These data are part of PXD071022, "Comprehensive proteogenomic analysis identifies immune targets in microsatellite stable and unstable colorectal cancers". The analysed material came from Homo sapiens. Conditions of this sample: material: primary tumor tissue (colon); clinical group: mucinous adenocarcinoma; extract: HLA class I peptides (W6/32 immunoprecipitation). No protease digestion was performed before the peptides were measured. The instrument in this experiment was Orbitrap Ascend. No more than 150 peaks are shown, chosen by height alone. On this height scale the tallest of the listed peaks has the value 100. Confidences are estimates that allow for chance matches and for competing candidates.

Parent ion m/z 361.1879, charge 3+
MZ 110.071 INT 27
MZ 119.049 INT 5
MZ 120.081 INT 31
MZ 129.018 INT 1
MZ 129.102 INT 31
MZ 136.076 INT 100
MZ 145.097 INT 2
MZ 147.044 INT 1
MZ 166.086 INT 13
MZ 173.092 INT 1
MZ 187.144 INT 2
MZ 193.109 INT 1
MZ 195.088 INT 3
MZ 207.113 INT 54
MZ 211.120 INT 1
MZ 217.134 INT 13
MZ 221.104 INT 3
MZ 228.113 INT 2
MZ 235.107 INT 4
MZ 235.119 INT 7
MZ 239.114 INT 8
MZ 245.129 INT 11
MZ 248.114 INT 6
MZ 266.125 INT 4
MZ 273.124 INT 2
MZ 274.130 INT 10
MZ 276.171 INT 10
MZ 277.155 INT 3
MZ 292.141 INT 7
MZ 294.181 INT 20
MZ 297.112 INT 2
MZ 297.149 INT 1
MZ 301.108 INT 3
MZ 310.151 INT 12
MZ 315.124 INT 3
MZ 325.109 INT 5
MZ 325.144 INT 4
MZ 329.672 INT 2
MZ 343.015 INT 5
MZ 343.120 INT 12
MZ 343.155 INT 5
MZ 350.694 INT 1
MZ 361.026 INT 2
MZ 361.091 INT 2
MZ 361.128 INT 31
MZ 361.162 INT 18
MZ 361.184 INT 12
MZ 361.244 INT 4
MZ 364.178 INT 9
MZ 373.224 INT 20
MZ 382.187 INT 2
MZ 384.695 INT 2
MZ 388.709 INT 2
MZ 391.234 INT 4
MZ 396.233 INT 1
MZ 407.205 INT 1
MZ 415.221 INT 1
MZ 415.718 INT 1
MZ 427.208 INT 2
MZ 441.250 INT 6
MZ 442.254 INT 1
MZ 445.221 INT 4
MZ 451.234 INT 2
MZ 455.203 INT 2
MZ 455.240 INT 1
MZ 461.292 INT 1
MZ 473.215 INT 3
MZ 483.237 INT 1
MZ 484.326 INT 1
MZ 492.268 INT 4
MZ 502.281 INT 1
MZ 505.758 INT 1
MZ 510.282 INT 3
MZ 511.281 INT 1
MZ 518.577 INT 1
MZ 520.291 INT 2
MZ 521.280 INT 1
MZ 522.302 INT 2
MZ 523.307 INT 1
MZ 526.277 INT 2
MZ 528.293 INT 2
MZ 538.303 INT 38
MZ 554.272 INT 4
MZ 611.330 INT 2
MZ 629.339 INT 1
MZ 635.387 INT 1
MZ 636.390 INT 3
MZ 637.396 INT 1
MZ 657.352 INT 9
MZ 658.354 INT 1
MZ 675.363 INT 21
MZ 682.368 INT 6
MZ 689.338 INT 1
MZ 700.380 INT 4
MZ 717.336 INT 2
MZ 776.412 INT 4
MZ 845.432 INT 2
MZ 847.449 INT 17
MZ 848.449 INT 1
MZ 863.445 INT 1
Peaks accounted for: [(166.086, "y1"), (294.181, "y2"), (441.250, "y3"), (538.303, "y4"), (675.363, "y5"), (776.412, "y6"), (388.709, "y6 2+"), (847.449, "y7"), (505.758, "y8 2+"), (235.107, "b2"), (276.171, "y2-H2O"), (277.155, "y2-NH3"), (520.291, "y4-H2O"), (521.280, "y4-NH3"), (329.672, "y5-NH3 2+"), (415.221, "y7-H2O 2+"), (415.718, "y7-NH3 2+"), (207.113, "a2"), (361.184, "parent 3+"), (145.097, "internal-AT-CO"), (173.092, "internal-AT"), (211.120, "internal-TH-CO"), (217.134, "internal-PF-CO"), (221.104, "internal-TH-H2O"), (235.119, "internal-HP"), (239.114, "internal-TH"), (245.129, "internal-PF"), (292.141, "internal-ATH-H2O"), (310.151, "internal-ATH"), (373.224, "internal-PFK"), (382.187, "internal-HPF"), (407.205, "internal-ATHP"), (473.215, "internal-YATH"), (483.237, "internal-THPF"), (510.282, "internal-HPFK"), (110.071, "Imm-H"), (120.081, "Imm-F"), (136.076, "Imm-Y"), (442.254, "y3 isotope"), (511.281, "internal-HPFK isotope"), (848.449, "y7 isotope")]
Proposed peptides:
- AYATHPFKF (confidence 99%)
Chemical formula: C54H72N12O12; Precursor error: +2.4 ppm; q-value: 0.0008; Protein's organism: Homo sapiens; Precursor neutral mass: 1080.542 Da